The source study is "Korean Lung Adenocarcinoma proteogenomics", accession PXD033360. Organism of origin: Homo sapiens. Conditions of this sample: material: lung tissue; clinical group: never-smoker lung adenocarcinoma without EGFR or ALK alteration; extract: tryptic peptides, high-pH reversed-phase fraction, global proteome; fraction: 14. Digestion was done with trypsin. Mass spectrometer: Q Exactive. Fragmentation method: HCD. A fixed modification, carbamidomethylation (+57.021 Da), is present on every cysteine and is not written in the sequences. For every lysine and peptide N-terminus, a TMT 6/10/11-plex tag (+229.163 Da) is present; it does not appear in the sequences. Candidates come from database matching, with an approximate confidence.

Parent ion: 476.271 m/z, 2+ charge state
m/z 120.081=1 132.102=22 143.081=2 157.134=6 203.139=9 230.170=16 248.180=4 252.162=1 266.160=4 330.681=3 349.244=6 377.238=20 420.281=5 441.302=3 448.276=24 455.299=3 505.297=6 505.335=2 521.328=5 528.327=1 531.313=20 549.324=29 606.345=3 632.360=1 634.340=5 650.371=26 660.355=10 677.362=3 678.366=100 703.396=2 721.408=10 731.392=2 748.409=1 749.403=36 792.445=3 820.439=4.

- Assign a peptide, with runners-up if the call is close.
  FATEAAI
Confidence: 99%
Next best: none found

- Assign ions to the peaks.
  120.081 [F immonium]; 132.102 [y1]; 143.081 [internal AA]; 203.139 [y2]; 230.170 [tag ion]; 349.244 [a1]; 377.238 [b1]; 420.281 [a2]; 448.276 [b2]; 521.328 [a3]; 531.313 [b3-H2O]; 549.324 [b3]; 650.371 [a4]; 660.355 [b4-H2O]; 678.366 [b4]; 721.408 [a5]; 731.392 [b5-H2O]; 749.403 [b5]; 792.445 [a6]; 820.439 [b6]

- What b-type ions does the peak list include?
  b1, b2, b3, b4, b5 and b6.

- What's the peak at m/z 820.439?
  m/z 820.439 corresponds to b6, i.e. the first 6 residues (FATEAA), charge 1+.

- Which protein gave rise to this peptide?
  T-complex protein 1 subunit alpha (TCP1, P17987), residues 516 to 522.

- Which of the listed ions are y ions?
  y1 and y2.